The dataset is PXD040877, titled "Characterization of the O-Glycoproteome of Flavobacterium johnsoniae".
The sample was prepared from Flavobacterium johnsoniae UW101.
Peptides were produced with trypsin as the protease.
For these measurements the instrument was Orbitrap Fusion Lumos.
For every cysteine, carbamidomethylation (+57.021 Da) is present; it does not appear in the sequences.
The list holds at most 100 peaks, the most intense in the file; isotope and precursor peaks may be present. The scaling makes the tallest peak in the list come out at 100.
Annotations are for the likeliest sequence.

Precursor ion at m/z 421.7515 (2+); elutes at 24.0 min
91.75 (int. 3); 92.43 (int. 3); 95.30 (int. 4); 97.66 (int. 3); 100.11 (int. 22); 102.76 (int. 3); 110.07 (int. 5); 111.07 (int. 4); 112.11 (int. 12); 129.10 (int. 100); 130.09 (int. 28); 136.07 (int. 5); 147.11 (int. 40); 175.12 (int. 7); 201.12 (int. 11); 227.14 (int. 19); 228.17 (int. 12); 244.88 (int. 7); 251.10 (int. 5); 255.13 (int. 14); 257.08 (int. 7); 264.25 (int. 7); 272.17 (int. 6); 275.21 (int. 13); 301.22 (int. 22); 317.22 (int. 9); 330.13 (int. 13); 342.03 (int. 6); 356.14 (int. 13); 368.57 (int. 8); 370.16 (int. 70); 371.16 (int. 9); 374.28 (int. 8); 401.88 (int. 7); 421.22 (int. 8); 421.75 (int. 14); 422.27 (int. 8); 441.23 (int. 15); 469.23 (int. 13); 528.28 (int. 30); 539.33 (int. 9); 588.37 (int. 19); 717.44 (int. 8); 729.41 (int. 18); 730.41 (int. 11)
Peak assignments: a1 (112.11); y1-18 (129.10); y1-17 (130.09); y1 (147.11); a2 (227.14); b2 (255.13); y2 (275.21); int. DDV (330.13); b3 (370.16); b3 M+1 (371.16); y3 (374.28); precursor(2+) (421.75); a4 (441.23); b4 (469.23); y5 (588.37)
Best hit: (+26)-LDDVVKK
Confidence: 85%
Alternatives: anything else - 15%
Theoretical neutral mass: 841.4909 Da | Backbone bonds with an ion: 5 of 6 | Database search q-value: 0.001 | Order taken from the database: L1-D2